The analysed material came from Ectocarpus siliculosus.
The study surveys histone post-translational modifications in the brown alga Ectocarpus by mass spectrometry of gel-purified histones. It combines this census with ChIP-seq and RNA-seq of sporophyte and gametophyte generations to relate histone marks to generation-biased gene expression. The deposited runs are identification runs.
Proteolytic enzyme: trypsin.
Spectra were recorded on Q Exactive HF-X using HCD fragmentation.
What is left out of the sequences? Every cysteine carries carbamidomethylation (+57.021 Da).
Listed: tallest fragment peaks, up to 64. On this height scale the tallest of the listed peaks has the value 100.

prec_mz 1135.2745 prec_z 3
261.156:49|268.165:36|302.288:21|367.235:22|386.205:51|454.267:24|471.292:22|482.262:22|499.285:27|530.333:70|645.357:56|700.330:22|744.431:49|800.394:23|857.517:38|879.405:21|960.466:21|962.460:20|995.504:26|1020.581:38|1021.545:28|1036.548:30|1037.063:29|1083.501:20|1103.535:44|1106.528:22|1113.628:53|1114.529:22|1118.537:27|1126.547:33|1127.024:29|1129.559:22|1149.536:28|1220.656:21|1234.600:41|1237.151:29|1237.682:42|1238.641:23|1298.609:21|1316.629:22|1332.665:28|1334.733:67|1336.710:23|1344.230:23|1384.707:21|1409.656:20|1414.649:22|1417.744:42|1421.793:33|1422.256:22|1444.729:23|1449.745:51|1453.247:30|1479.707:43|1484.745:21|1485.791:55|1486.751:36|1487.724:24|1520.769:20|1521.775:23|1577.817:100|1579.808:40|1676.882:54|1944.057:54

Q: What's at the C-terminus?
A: Lysine (K)

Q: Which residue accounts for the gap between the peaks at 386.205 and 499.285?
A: Peak-to-peak difference 113.080; matches leucine or isoleucine (L/I), residue mass 113.084.

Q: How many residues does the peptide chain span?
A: 34 residues.

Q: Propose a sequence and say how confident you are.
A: LTGNLAM(ox)TLTSNVKPAVVGADGGSLYLVDGLVNK - 0.99

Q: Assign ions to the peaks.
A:
* 261.156 = y2
* 268.165 = internal PAV
* 367.235 = internal PAVV
* 386.205 = b4
* 471.292 = a5
* 482.262 = b5-NH3
* 499.285 = b5
* 530.333 = y5
* 645.357 = y6
* 700.330 = b7-NH3
* 744.431 = y7
* 800.394 = b8-H2O
* 857.517 = y8
* 1020.581 = y9
* 1237.151 = y25 2+
* 1332.665 = b13
* 1334.733 = y13
* 1344.230 = y27 2+
* 1417.744 = y28 2+
* 1444.729 = y29-NH3 2+
* 1449.745 = y14
* 1453.247 = y29 2+
* 1520.769 = y15
* 1521.775 = y15 M+1
* 1577.817 = y16
* 1676.882 = y17
* 1944.057 = y20